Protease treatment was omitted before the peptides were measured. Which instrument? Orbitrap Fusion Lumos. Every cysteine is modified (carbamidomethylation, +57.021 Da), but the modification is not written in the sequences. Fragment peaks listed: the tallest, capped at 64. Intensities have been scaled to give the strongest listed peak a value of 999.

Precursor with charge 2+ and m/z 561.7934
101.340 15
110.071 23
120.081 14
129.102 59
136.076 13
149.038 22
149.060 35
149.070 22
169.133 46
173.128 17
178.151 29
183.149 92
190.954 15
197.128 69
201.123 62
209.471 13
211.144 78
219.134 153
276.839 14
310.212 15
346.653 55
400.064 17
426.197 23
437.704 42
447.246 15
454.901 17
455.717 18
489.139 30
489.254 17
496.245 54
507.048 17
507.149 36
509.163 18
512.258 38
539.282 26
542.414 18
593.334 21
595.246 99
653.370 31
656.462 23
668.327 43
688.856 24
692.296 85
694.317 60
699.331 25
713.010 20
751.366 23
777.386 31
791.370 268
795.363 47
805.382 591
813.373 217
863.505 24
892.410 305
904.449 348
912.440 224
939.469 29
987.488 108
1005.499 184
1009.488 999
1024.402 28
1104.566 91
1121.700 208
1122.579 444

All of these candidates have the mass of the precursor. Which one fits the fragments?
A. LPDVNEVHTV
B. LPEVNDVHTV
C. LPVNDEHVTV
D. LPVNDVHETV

Option C. A count of matched b and y ions gives 8 for A, 7 for B, 12 for C and 10 for D.

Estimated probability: 99%
Peaks accounted for:
110.071  imm(H)
169.133  PV-CO internal
183.149  a_2
197.128  PV internal
201.123  y_2-H2O
211.144  b_2
219.134  y_2
310.212  b_3
426.197  PVND internal
496.245  y_9-H2O^2
539.282  b_5
668.327  b_6
692.296  PVNDEH internal
699.331  y_6
777.386  a_7
795.363  y_7-H2O
805.382  b_7
813.373  y_7
904.449  b_8
912.440  y_8
987.488  b_9-H2O
1005.499  b_9
1009.488  y_9
1122.579  p